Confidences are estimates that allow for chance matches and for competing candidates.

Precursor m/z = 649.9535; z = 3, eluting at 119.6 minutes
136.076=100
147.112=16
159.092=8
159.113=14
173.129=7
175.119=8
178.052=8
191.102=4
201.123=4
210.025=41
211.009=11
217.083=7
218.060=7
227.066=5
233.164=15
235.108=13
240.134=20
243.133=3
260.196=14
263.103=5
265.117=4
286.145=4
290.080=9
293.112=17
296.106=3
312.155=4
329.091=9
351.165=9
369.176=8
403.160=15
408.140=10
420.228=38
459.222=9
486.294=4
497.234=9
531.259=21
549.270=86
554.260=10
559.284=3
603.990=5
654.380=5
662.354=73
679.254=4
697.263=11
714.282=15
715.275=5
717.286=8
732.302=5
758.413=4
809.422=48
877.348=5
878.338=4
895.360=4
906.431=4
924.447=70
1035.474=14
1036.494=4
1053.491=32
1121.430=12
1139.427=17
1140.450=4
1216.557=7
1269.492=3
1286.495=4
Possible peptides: {"EKEQGC(cam)YEDFIEC(cam)LK": "very strong, 99%"}
Mods: carbamidomethylation on C6 and carbamidomethylation on C13 | Mass error: -0.2 ppm | Bonds covered: 9 of 14
Explained peaks: 136.076 is Y immonium; 147.112 is y1; 218.060 is int(GC(cam)); 235.108 is int(DF-CO); 240.134 is b2-H2O; 243.133 is int(IE); 260.196 is y2; 263.103 is int(DF); 265.117 is int(YE-CO); 290.080 is int(EC(cam)); 293.112 is int(YE); 369.176 is b3-H2O; 408.140 is int(YED); 420.228 is y3; 497.234 is b4-H2O; 531.259 is y4-H2O; 549.270 is y4; 554.260 is b5-H2O; 662.354 is y5; 714.282 is b6-H2O; 715.275 is b6-NH3; 732.302 is b6; 809.422 is y6; 877.348 is b7-H2O; 878.338 is b7-NH3; 895.360 is b7; 906.431 is y7-H2O; 924.447 is y7; 1035.474 is y8-H2O; 1053.491 is y8; 1139.427 is b9; 1216.557 is y9; 1286.495 is b10

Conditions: Sample: Drosophila melanogaster. The sample: material: whole larvae lysate; extract: anti-Myc immunoprecipitation. Enzyme: trypsin. The instrument in this experiment was Q Exactive.